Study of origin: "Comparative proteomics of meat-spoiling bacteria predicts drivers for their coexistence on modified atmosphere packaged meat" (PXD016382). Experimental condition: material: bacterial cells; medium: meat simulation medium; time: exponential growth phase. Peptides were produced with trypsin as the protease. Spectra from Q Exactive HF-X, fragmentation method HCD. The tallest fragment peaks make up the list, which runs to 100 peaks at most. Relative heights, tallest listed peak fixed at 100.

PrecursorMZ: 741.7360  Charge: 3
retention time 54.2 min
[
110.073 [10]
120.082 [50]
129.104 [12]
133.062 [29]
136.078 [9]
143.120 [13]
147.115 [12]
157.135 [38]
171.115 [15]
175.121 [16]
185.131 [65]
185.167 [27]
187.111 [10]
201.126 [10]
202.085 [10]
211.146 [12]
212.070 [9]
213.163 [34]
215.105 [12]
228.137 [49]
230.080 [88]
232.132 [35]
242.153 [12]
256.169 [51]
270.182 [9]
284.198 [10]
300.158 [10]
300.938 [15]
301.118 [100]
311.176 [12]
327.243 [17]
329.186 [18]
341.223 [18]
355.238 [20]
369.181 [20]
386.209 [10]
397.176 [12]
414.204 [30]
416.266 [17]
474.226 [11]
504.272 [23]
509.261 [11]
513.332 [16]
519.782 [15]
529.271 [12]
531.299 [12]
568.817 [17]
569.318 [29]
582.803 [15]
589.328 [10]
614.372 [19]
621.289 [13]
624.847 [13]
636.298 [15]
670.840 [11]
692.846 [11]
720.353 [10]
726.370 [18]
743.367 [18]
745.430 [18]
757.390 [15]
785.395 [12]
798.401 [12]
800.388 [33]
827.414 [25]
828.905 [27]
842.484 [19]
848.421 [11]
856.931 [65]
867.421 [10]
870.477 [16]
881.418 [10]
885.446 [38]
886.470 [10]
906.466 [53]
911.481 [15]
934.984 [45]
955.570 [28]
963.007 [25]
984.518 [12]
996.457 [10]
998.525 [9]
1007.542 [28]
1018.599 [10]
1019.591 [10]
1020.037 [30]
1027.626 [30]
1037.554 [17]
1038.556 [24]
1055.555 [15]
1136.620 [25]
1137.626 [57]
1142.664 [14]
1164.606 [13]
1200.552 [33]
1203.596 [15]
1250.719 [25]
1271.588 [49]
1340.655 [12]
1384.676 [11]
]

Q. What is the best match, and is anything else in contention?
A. IAAVVLSTQHDEDVTLDQLR
How sure: 0.99

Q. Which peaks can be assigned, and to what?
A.
immonium H: 110.073
a2: 157.135
y1: 175.121
b2: 185.131
internal AAV: 242.153
b3: 256.169
internal AVV: 270.182
a4: 327.243
internal AAVV: 341.223
b4: 355.238
y3: 416.266
y4: 531.299
y11++: 670.840
y6: 745.430
y13++: 785.395
y14++: 828.905
y15++: 885.446
y16++: 934.984
y17++: 984.518
y18++: 1020.037
y19++: 1055.555
y10: 1203.596
y11: 1340.655